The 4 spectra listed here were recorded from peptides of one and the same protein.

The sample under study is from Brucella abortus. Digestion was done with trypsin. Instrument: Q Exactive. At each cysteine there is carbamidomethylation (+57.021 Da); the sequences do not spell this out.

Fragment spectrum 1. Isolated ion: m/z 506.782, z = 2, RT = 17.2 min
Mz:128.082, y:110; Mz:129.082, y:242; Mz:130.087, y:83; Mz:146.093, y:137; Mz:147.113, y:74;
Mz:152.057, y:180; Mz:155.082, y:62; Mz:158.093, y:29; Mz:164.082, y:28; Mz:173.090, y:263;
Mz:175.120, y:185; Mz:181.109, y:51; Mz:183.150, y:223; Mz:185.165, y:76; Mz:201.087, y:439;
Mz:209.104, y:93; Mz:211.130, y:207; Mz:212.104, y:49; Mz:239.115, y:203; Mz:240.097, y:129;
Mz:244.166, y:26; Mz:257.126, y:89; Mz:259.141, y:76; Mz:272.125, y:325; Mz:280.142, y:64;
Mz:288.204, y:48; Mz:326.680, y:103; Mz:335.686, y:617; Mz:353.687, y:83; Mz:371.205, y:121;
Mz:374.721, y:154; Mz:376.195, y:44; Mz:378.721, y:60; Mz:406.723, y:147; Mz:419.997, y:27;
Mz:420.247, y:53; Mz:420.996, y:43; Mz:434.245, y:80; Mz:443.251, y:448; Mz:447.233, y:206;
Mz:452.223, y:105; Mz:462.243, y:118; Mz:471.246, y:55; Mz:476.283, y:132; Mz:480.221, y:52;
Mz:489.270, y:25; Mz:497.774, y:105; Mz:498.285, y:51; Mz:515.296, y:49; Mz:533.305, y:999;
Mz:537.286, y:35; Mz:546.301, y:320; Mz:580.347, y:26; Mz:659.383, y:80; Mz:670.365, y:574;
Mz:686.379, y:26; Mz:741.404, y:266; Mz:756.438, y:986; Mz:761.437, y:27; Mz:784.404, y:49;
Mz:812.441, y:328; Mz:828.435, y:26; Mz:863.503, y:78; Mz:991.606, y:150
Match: QQPIVASNR (99%)
Fragment annotation: 175.120 (y1) | 376.195 (y3) | 447.233 (y4) | 546.301 (y5) | 659.383 (y6) | 756.438 (y7) | 378.721 (y7²⁺) | 257.126 (b2) | 158.093 (y1-NH3) | 434.245 (y8-NH3²⁺) | 239.115 (b2-H2O) | 240.097 (b2-NH3) | 497.774 (parent-H2O²⁺)

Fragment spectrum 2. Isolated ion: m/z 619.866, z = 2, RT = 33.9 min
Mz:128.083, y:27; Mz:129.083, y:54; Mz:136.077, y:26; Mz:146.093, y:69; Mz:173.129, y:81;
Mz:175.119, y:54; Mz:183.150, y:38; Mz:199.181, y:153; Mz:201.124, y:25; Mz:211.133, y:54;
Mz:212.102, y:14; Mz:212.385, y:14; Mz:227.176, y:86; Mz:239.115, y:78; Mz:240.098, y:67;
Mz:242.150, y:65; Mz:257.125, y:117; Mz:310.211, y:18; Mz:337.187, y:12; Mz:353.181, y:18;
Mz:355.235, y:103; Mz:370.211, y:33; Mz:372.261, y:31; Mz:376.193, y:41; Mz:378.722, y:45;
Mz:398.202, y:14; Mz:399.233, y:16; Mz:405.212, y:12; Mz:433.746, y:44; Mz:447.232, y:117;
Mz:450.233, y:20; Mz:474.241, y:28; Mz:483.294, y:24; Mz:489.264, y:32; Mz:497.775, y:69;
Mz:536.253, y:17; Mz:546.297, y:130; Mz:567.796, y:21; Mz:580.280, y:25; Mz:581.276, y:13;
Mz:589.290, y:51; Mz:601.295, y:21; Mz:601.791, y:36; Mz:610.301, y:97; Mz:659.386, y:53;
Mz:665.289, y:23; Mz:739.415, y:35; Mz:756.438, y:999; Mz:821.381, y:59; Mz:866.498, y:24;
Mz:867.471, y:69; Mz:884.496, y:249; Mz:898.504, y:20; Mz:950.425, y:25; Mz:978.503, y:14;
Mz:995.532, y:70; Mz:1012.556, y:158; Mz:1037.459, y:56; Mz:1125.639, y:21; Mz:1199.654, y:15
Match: ILQQPIVASNR (99%)
Fragment annotation: 175.119 (y1) | 376.193 (y3) | 447.232 (y4) | 546.297 (y5) | 659.386 (y6) | 756.438 (y7) | 378.722 (y7²⁺) | 884.496 (y8) | 1012.556 (y9) | 1125.639 (y10) | 227.176 (b2) | 355.235 (b3) | 483.294 (b4) | 739.415 (y7-NH3) | 370.211 (y7-NH3²⁺) | 867.471 (y8-NH3) | 433.746 (y8-H2O²⁺) | 995.532 (y9-NH3) | 497.775 (y9-H2O²⁺) | 199.181 (a2) | 242.150 (internal LQ) | 257.125 (internal QQ) | 310.211 (internal PIV)

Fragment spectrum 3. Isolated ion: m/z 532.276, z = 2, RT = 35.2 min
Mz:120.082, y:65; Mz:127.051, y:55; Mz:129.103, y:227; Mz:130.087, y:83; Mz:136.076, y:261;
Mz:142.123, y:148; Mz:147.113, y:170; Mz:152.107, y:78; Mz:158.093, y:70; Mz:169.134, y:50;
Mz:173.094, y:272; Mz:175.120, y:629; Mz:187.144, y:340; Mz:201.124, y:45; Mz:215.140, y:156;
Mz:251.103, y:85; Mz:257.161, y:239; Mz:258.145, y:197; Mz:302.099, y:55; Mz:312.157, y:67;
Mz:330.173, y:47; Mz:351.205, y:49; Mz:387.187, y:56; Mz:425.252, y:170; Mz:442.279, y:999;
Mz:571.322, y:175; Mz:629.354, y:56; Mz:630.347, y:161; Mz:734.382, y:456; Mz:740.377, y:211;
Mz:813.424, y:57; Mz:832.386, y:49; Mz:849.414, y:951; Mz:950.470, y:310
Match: LTDYEPGLR (99%)
Fragment annotation: 175.120 (y1) | 442.279 (y4) | 571.322 (y5) | 734.382 (y6) | 849.414 (y7) | 950.470 (y8) | 215.140 (b2) | 158.093 (y1-NH3) | 425.252 (y4-NH3) | 832.386 (y7-NH3) | 312.157 (b3-H2O) | 187.144 (a2) | 136.076 (immonium Y)

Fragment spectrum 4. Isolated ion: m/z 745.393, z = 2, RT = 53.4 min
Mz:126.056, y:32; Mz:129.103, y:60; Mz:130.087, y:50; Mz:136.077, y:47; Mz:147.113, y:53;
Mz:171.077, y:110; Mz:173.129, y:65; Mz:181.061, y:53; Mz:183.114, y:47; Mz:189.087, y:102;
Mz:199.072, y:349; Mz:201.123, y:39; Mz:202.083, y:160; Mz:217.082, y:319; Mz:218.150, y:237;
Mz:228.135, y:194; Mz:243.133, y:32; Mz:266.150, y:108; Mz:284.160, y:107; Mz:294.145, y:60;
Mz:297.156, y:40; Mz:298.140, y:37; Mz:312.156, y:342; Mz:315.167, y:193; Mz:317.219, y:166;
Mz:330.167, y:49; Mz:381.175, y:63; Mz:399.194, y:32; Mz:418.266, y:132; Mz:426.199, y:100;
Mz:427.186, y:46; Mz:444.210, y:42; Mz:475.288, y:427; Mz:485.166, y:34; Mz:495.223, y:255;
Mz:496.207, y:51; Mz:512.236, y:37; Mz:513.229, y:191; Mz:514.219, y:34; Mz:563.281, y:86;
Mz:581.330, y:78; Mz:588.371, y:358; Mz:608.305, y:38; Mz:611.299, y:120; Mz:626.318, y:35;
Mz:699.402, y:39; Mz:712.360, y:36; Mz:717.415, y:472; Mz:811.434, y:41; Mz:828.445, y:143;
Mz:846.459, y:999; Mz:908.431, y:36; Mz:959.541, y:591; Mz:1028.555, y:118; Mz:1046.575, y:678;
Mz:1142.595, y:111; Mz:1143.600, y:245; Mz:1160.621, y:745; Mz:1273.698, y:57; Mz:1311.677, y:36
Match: ESINSLEELGTVAK (99%)
Fragment annotation: 147.113 (y1) | 218.150 (y2) | 317.219 (y3) | 418.266 (y4) | 475.288 (y5) | 588.371 (y6) | 717.415 (y7) | 846.459 (y8) | 959.541 (y9) | 1046.575 (y10) | 1160.621 (y11) | 1273.698 (y12) | 217.082 (b2) | 330.167 (b3) | 444.210 (b4) | 129.103 (y1-H2O) | 130.087 (y1-NH3) | 201.123 (y2-NH3) | 699.402 (y7-H2O) | 828.445 (y8-H2O) | 1028.555 (y10-H2O) | 1143.600 (y11-NH3) | 199.072 (b2-H2O) | 312.156 (b3-H2O) | 426.199 (b4-H2O) | 427.186 (b4-NH3) | 513.229 (b5-H2O) | 514.219 (b5-NH3) | 626.318 (b6-H2O) | 189.087 (a2) | 202.083 (internal NS) | 228.135 (internal IN) | 243.133 (internal LE) | 297.156 (internal SIN-H2O) | 315.167 (internal SIN)

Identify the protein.
Small ribosomal subunit protein uS9 (rpsI, Q57DW2).

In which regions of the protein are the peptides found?
ESINSLEELGTVAK (3-16), ILQQPIVASNR (75-85), QQPIVASNR (77-85), LTDYEPGLR (115-123).

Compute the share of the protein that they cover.
34 of the 158 residues, or 22%.